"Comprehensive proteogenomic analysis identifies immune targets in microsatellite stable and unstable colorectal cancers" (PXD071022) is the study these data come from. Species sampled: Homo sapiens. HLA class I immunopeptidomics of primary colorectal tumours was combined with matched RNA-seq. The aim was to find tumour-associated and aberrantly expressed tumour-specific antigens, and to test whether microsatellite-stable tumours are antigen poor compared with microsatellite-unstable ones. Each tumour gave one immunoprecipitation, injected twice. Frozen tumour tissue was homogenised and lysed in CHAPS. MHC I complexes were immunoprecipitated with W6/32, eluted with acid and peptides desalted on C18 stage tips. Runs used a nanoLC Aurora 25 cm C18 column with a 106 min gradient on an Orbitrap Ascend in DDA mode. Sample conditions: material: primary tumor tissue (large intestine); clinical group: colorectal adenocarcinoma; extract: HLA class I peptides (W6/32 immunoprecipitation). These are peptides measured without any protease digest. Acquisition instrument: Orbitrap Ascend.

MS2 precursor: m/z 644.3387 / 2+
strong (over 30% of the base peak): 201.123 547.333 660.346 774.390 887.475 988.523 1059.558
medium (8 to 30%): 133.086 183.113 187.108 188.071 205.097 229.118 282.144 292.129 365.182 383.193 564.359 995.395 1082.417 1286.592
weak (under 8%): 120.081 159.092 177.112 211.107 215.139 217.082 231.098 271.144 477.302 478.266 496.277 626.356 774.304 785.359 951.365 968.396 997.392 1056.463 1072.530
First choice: EVATLNPTTRW
Estimated confidence: 99%
Modified residues: none | Mass error: +0.7 ppm | Share of listed intensity explained: 59% | From protein: Stabilin-1 (STAB1, Q9NY15) | Location: 1073-1083 | Organism: Homo sapiens | Residues the ladder does not order: E1-V2, P7-R10
Fragment ions: y1+ (205.097), y5+ (660.346), y6+ (774.390), y7+ (887.475), y8+ (988.523), y9+ (1059.558), b2+ (229.118), b2-H2O+ (211.107), b3-H2O+ (282.144), b4-H2O+ (383.193), b5-H2O+ (496.277), a2+ (201.123), internal-TL (215.139), imm(W) (159.092)